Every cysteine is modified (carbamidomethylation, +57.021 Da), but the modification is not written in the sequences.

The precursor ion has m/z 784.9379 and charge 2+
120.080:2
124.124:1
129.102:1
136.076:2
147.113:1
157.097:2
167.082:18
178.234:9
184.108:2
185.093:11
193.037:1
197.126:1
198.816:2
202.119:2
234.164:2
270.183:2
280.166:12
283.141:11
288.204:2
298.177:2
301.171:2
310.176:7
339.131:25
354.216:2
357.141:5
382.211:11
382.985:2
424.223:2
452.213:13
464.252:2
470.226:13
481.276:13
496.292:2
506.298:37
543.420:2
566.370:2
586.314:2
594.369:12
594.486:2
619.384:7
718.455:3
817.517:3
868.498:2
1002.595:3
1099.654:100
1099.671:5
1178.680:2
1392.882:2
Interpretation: GDPSIPGQVVLPVYK [confident]
Chemical formula: C73H117N17O21 | Monoisotopic mass: 1567.8610 Da | Precursor mass error: +0.2 ppm | Explained intensity: 81% | Bond coverage: 9 of 14 | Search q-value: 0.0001 | Neutral mass: 1567.861 Da
Peak assignments: 1099.654: y10, 506.298: y4, 339.131: b4-18, 167.082: internal PS-18, 470.226: b5, 481.276: internal PGQVV, 452.213: b5-18, 280.166: internal PSI-18, 382.211: internal PGQV, 185.093: internal PS, 283.141: internal PGQ, 310.176: y2, 619.384: y5, 357.141: b4, 1002.595: y9, 718.455: y6, 817.517: y7, 298.177: internal PSI, 136.076: imm Y, 157.097: internal PS-28, 129.102: y1-18, 147.113: y1

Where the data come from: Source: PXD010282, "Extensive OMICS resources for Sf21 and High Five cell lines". The study's record names Spodoptera frugiperda and Trichoplusia ni. Recorded for this sample: strain: High Five; material: cells; extract: tryptic peptides, high pH reversed-phase prefractionated; method: MaxQuant Andromeda peak list, HCD FTMS. The proteins underwent trypsin digestion. Fragments with a clear isotope pattern were recalculated as singly charged ions.